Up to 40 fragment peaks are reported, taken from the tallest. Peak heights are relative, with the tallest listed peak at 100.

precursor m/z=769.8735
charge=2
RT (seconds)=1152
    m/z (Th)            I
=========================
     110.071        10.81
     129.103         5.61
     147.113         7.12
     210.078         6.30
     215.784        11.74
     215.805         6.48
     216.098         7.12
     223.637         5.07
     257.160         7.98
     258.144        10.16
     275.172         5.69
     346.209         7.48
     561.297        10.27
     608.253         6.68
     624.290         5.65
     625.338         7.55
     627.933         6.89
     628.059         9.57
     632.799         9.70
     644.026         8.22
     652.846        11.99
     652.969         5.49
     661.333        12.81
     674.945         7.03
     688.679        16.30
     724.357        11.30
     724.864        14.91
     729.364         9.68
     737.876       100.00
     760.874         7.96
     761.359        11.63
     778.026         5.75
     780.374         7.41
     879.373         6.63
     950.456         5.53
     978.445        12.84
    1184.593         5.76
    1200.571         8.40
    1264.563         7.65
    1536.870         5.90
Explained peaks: 737.876: prec-CH4SO^2 | 978.445: b9 | 761.359: prec-NH3^2 | 561.297: y5 | 258.144: y2-NH3 | 632.799: b12^2 | 1200.571: b12-CH4SO | 257.160: y2-H2O | 760.874: prec-H2O^2 | 1264.563: b12 | 346.209: y3 | 147.113: y1 | 879.373: b8 | 275.172: y2 | 624.290: b12-NH3^2 | 129.103: y1-H2O | 950.456: a9
ID: M[Oxidation]RTGVAC[Carbamidomethyl]SVSQAQK [90%]
Mods: oxidation on M1 and carbamidomethylation on C7; Monoisotopic mass: 1537.7341 Da; Intensity explained: 53%; Bond coverage: 5 of 13; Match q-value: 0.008; Precursor neutral mass: 1537.732 Da

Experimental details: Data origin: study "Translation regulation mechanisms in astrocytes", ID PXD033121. Sample organism: Mus musculus. Proteins were subjected to digestion with trypsin. Tandem mass spectra were obtained on Q Exactive HF by means of HCD fragmentation.